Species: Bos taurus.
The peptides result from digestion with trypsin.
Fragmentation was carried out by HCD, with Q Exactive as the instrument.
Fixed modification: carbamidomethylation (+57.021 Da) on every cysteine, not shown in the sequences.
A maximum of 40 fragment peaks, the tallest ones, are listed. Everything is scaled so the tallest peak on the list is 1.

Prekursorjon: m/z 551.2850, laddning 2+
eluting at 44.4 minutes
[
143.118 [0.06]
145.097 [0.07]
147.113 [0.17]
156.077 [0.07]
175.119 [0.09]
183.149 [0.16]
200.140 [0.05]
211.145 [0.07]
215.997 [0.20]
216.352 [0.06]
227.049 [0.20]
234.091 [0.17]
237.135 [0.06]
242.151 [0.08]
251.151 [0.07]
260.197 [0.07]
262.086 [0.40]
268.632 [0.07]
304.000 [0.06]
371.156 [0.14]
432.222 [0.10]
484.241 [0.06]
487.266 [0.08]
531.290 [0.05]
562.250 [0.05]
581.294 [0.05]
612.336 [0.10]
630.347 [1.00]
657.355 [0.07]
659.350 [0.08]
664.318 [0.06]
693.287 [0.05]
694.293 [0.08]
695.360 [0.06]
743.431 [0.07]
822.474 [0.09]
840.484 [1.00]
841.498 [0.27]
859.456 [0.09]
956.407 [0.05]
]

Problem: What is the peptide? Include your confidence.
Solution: {"TCPLPGTDLK": "99%"}

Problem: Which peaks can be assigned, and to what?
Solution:
840.484 y8+
630.347 y6+
262.086 b2+
234.091 a2+
147.113 y1+
183.149 internal PL-CO
371.156 internal PGTD
612.336 y6-H2O+
822.474 y8-H2O+
260.197 y2+
211.145 internal PL
743.431 y7+
484.241 internal PGTDL
581.294 internal PLPGTD

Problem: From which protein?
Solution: Integrin alpha-V (ITGAV, P80746), residues 490 to 499 (shared; other genes: 1).